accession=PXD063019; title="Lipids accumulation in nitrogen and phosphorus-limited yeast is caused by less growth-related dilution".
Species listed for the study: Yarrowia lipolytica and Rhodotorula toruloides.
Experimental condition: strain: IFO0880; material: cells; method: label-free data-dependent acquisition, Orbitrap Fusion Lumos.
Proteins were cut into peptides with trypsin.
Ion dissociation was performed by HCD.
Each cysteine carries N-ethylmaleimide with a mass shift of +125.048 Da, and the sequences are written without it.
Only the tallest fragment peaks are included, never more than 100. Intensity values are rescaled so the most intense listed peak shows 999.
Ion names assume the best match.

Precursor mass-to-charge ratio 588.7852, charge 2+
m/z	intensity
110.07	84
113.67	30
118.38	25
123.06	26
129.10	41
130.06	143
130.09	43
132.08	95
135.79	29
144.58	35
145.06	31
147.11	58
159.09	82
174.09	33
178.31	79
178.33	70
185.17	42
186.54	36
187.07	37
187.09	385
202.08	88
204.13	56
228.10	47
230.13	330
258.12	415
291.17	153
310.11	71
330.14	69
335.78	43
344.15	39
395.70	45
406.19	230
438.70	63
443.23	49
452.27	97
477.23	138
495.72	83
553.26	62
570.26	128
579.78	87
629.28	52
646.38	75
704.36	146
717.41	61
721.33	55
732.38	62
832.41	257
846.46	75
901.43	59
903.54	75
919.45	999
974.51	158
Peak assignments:
y1-H2O 129.10
y1-NH3 130.09
y1 147.11
Imm-W 159.09
int. AD 187.07
y2 204.13
a2 230.13
b2 258.12
y3 291.17
int. SGAN 330.14
y4 406.19
y5 477.23
y11^2 553.26
precursor-H2O^2 579.78
y7 704.36
y9 832.41
y10-H2O 901.43
y10 919.45
Putative peptide: AWSGANLADSGK (prob. 99%)
Modified residues: none | Calculated monoisotopic mass: 1175.5571 Da | Precursor mass error: -1.1 ppm | Intensity explained: 57% | Bonds covered: 9 of 11 | Measured neutral mass: 1175.556 Da